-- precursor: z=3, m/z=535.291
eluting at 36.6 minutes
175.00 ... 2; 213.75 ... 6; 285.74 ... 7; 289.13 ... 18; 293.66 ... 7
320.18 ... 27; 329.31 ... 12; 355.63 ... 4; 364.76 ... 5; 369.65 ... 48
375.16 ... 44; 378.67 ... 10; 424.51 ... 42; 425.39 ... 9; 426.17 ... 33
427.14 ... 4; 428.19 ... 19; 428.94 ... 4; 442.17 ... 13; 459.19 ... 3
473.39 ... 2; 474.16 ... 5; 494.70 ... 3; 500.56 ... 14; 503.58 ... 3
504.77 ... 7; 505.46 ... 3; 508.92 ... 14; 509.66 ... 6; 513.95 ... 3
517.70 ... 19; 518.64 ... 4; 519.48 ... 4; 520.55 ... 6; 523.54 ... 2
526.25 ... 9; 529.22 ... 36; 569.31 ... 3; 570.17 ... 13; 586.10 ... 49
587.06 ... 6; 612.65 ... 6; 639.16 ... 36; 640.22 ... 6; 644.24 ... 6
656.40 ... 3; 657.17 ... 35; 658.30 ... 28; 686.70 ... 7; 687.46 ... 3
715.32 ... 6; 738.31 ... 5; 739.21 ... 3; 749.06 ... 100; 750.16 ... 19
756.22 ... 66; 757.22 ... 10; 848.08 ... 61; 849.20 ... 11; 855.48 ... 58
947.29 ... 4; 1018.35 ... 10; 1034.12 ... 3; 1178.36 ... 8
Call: (tmt)-VIQSVVYC(cam)HGGR
Assignment confidence: 0.99
Mods: a TMT 6/10/11-plex tag on the N-terminus and carbamidomethylation on C8 | Molecular formula: C67[13C]4H115N20[15N]O19S | Calculated mass: 1602.8503 Da | Protein match: Long-chain-fatty-acid--CoA ligase 6 (Acsl6, Q91WC3) | Taxon: Mus musculus | Residues the ladder does not order: V1-I2
Annotated peaks: y1 = 175.00 | y3 = 289.13 | y5²⁺ = 293.66 | b4²⁺ or b1 = 329.31 | y6²⁺ = 375.16 | b5²⁺ = 378.67 | y7²⁺ = 424.51 | y4 = 426.17 | y4 isotope = 427.14 | b6²⁺ = 428.19 | b2 = 442.17 | y8²⁺ = 474.16 | b7-H2O²⁺ = 500.56 | y9²⁺ = 517.70 | prec-H2O³⁺ = 529.22 | b3 = 570.17 | y5 = 586.10 | y5 isotope = 587.06 | b4 = 657.17 | b10²⁺ = 686.70 | b11²⁺ = 715.32 | b5-H2O = 738.31 | b5-H2O isotope = 739.21 | y6 = 749.06 | y6 isotope = 750.16 | b5 = 756.22 | b5 isotope = 757.22 | y7 = 848.08 | y7 isotope = 849.20 | b6 = 855.48 | y8 = 947.29 | b7 = 1018.35 | b8 = 1178.36

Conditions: organism=Mus musculus. The protease used was trypsin. How were the ions fragmented? By CID. Low-resolution MS/MS; allow 0.5 m/z on fragment masses.